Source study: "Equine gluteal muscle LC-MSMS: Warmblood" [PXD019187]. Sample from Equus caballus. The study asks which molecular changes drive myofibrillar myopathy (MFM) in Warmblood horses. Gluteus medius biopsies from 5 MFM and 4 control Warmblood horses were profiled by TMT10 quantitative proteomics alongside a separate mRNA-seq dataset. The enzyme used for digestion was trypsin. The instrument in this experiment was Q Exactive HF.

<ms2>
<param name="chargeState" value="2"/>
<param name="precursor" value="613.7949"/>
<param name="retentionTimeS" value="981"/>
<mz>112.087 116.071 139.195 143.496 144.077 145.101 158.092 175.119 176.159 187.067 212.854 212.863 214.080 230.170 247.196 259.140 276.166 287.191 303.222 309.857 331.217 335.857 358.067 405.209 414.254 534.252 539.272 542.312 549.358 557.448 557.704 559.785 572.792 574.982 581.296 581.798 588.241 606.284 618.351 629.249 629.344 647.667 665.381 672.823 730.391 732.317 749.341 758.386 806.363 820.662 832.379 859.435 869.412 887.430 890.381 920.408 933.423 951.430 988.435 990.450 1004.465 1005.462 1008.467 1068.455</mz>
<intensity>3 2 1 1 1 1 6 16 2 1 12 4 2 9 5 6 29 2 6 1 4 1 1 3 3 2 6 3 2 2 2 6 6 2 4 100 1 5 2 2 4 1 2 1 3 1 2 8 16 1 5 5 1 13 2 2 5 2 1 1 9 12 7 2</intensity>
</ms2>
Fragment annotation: y_1 +R at 175.12, y_2 +T at 276.17, y_3 +E at 405.21, y_4 +E at 534.25, y_6 +QS at 749.34, b_1 +[+229.1629]-T at 331.22, b_6 at 951.43, y_1-17 at 158.09, y_2-17 at 259.14, y_6-17 at 732.32, y_7-64 at 832.38, b_2-64 at 414.25, b_3-64 at 542.31, b_4-64 at 629.34, b_5-64 at 758.39, b_6-64 at 887.43, b_6-18 at 933.42, a_1 at 303.22, prec-64(2+) at 581.80, imm(R-17) at 112.09, cleaved tag at 230.17
Shortlist:
- [+229.1629]-TM[+15.9949]QSEETR - confident, 99%
Modified residues: a TMT 6/10/11-plex tag on the N-terminus and oxidation on M2 | Backbone bonds with an ion: 6 of 7 | Residues the ladder does not order: Q3-S4